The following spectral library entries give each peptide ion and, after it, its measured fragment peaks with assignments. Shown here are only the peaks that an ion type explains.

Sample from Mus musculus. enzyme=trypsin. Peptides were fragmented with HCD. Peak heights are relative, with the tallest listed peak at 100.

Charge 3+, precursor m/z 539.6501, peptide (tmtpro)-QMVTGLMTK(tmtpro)
159.08   2% <internal-TG>; 205.10   3% <internal-MT-CO>; 233.10   4% <internal-MT>; 267.68   2% <y2-H2O++>; 272.16   3% <internal-TGL>; 276.69   3% <y2++>; 305.21   6% <cleaved tag>; 333.20   11% <y3-H2O++>; 342.21   3% <y3++>; 389.74   4% <y4-H2O++>
418.26   4% <y5-H2O++>; 433.27   34% <b1+>; 451.32   57% <y1+>; 468.78   3% <y6-H2O++>; 534.36   5% <y2-H2O+>; 536.32   4% <a2+>; 552.37   84% <y2+>; 564.31   58% <b2+>; 635.39   5% <a3+>; 663.38   31% <b3+>
665.40   31% <y3-H2O+>; 683.41   44% <y3+>; 764.43   15% <b4+>; 778.48   4% <y4-H2O+>; 796.49   3% <y4+>; 803.44   8% <b5-H2O+>; 821.45   100% <b5+>; 835.50   7% <y5-H2O+>; 853.51   6% <y5+>; 906.54   6% <a6+>
934.53   36% <b6+>; 954.56   5% <y6+>; 1065.58   2% <b7+>
Assignment confidence: 0.99

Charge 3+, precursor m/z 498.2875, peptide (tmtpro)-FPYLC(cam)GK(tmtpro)
120.08   2% <imm. F>; 136.08   6% <imm. Y>; 190.06   1% <internal-C(cam)G-CO>; 218.06   2% <internal-C(cam)G>; 226.16   3% <y1++>; 233.13   2% <internal-PY-CO>; 246.13   1% <internal-LC(cam)-CO>; 254.67   2% <y2++>; 261.12   1% <internal-PY>; 274.12   3% <internal-LC(cam)>
305.21   9% <cleaved tag>; 326.18   2% <y3-NH3++>; 334.69   18% <y3++>; 391.23   1% <y4++>; 424.29   6% <a1+>; 451.32   22% <y1+>; 452.28   82% <b1+>; 508.34   70% <y2+>; 549.34   4% <b2+>; 650.36   1% <y3-H2O+>
651.34   2% <y3-NH3+>; 668.37   61% <y3+>; 684.40   20% <a3+>; 712.40   100% <b3+>; 781.46   9% <y4+>; 797.49   8% <a4+>; 825.48   28% <b4+>
Assignment confidence: 0.99

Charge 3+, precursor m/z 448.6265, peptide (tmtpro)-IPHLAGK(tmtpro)
157.13   4% <internal-LA-CO>; 185.13   3% <internal-LA>; 207.12   8% <internal-PH-CO>; 235.12   13% <internal-PH>; 251.15   1% <internal-HL>; 305.21   9% <cleaved tag>; 326.71   61% <b3++>; 348.20   2% <internal-PHL>; 383.25   9% <b4++>; 390.30   8% <a1+>
415.26   2% <y5++>; 418.30   100% <b1+>; 418.77   4% <b5++>; 419.24   1% <internal-PHLA>; 451.32   9% <y1+>; 463.79   7% <y6++>; 508.34   42% <y2+>; 515.35   31% <b2+>; 579.38   79% <y3+>; 624.42   4% <a3+>
652.41   22% <b3+>; 692.46   30% <y4+>; 829.52   3% <y5+>; 926.57   3% <y6+>
Assignment confidence: 0.99

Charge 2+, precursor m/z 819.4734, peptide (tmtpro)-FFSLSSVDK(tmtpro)
120.08   35% <imm. F>; 305.21   41% <cleaved tag>; 451.32   100% <y1+>; 452.28   73% <b1+>; 468.28   46% <y6-NH3++>; 566.35   50% <y2+>; 599.35   37% <b2+>; 686.38   39% <b3+>; 799.47   43% <b4+>; 810.47   30% <parent-H2O++>
839.48   54% <y5+>; 1039.59   38% <y7+>; 1054.59   28% <b7-H2O+>; 1072.60   28% <b7+>; 1186.66   52% <y8+>; 1187.63   81% <b8+>
Assignment confidence: 0.99

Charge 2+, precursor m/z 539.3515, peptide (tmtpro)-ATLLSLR
158.09   20% <y1-NH3+>; 175.12   100% <y1+>; 271.18   18% <y2-NH3+>; 288.20   7% <y2+>; 305.21   24% <cleaved tag>; 358.21   13% <y3-NH3+>; 376.25   16% <b1+>; 477.30   14% <b2+>; 530.35   23% <parent-H2O++>; 590.38   41% <b3+>
702.45   18% <y6+>; 703.47   48% <b4+>; 790.50   50% <b5+>; 885.57   16% <b6-H2O+>; 903.59   11% <b6+>
Assignment confidence: 0.98